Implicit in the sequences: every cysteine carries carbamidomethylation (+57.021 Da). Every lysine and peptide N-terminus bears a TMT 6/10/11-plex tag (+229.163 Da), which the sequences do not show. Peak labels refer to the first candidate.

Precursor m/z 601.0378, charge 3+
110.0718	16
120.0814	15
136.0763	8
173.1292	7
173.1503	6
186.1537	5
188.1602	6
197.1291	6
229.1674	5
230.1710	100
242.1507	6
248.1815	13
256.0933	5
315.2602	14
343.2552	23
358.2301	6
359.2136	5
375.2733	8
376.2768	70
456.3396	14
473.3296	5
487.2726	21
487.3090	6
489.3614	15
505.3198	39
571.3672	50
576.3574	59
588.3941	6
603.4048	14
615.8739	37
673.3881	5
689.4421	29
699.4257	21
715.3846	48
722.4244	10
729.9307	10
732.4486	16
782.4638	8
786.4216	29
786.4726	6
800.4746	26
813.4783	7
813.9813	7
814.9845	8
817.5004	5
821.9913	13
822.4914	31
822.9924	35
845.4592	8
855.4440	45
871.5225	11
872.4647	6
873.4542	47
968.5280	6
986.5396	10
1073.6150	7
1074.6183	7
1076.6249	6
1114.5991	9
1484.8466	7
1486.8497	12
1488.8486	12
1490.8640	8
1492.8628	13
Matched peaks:
230.1710: intact tag
315.2602: a1
343.2552: b1
376.2768: y1
456.3396: b2
489.3614: y2
571.3672: b3
603.4048: y3
615.8739: y8^2
673.3881: y9^2
699.4257: b4
729.9307: y10^2
732.4486: y4
782.4638: b5-18
800.4746: b5
871.5225: y5-17
Top hit: LLN(deam)QTLRENLK (99%)
Mods: deamidation on N3
Molecular formula: C74[13C]8H143N19[15N]2O23
Monoisotopic mass: 1800.0875 Da
Precursor error: +2.3 ppm
Explained intensity: 39%
Protein: Prenylcysteine oxidase 1 (Pcyox1, Q9CQF9)
Neutral mass: 1800.092 Da
Residues the ladder does not order: L6-R7

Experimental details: The sample derives from Mus musculus.